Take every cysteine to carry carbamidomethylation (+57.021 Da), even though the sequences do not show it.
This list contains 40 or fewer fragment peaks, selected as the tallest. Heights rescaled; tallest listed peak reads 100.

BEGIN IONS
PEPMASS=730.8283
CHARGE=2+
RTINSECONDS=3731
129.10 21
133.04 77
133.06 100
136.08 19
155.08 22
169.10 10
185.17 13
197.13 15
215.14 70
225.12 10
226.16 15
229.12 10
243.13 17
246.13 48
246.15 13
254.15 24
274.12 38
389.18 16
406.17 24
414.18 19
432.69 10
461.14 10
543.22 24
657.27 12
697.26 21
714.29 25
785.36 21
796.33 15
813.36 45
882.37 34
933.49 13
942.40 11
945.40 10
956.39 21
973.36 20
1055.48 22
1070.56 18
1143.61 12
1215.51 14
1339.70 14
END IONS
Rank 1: EIPGVCENGVCIN
How sure: more likely than not, 80%
Competing matches: other [less likely, 20%]
Neutral mass: 1459.642 Da
Interpreted peaks:
y1 133.06
C(cam) immonium 133.04
a2 215.14
b8-NH3 882.37
internal PGV 254.15
y3 406.17
internal PGVCE 543.22
b10 1055.48
b7 785.36
b2 243.13
b11 1215.51
internal PGVCEN 657.27
internal CENG 461.14
y2-NH3 229.12
b2-H2O 225.12

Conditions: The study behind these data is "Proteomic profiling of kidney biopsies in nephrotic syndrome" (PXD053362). Organism: Homo sapiens. Kidney biopsies from children and adults with idiopathic nephrotic syndrome, classified as minimal change disease or focal segmental glomerulosclerosis across three age groups, were laser-microdissected into glomeruli and tubulointerstitium and analysed by label-free proteomics. The aim was to find proteomic patterns related to histological pattern and age. Sample conditions: material: laser-microdissected kidney biopsy tissue (FFPE); clinical group: idiopathic nephrotic syndrome. Protein digestion was performed with trypsin. Mass spectrometer Orbitrap Exploris 480, fragmentation HCD.